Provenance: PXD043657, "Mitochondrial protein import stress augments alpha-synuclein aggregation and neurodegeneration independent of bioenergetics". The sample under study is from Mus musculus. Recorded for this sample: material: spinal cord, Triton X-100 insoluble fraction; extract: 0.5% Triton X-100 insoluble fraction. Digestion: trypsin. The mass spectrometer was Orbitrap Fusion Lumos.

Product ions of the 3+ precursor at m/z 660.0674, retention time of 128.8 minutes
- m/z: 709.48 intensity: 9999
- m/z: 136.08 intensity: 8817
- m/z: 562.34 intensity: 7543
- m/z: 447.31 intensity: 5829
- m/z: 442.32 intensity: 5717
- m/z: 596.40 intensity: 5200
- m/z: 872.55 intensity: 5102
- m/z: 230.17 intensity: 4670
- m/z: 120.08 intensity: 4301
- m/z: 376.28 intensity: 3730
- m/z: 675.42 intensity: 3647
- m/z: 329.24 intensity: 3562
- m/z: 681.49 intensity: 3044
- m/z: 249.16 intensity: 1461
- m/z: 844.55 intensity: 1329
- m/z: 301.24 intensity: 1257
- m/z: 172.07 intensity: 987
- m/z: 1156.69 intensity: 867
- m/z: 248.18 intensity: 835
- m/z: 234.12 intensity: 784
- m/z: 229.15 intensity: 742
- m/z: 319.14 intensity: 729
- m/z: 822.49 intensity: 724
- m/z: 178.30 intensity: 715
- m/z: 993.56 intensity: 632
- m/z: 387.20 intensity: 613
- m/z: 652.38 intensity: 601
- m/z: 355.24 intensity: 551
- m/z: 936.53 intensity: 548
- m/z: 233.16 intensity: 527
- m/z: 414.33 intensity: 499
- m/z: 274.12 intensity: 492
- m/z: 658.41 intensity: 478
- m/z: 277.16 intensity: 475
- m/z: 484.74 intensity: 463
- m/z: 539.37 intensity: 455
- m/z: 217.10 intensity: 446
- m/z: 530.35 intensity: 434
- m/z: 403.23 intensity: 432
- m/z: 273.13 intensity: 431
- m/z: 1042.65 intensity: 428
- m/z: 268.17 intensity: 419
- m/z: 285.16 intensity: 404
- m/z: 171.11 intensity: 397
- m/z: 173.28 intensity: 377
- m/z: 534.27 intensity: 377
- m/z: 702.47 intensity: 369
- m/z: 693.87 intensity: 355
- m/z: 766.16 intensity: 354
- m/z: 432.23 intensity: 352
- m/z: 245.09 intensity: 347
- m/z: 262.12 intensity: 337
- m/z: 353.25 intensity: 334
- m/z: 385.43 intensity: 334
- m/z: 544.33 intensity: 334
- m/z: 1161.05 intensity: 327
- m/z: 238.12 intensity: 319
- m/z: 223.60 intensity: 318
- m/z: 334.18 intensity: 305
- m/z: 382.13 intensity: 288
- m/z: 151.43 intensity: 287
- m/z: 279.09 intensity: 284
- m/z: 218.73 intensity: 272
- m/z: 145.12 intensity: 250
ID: (tmt)-VLPGLYLGNFIDAK(tmt) (0.99)
Monoisotopic mass: 1977.1705 Da; Share of listed intensity explained: 87%; Backbone bonds with an ion: 13 of 13; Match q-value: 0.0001; Taxon: Mus musculus; Neutral mass: 1977.180 Da; Order not fixed by the main ion series: none
Fragment matches:
y1 376.28
y2 447.31
y3 562.34
y4 675.42
y5 822.49
y6 936.53
y7 993.56
b1 329.24
b2 442.32
b3 539.37
b4 596.40
b5 709.48
b6 872.55
b8 1042.65
b9 1156.69
y3-H2O 544.33
y5-NH3^2 403.23
a1 301.24
a2 414.33
a5 681.49
a6 844.55
internal-GL 171.11
internal-GN 172.07
internal-NF-CO 234.12
internal-LY-CO 249.16
internal-NF 262.12
internal-LPG 268.17
internal-LY 277.16
internal-LGN 285.16
internal-GNF 319.14
internal-GLY 334.18
internal-LGNF 432.23
imm. F 120.08
imm. Y 136.08
cleaved tag 230.17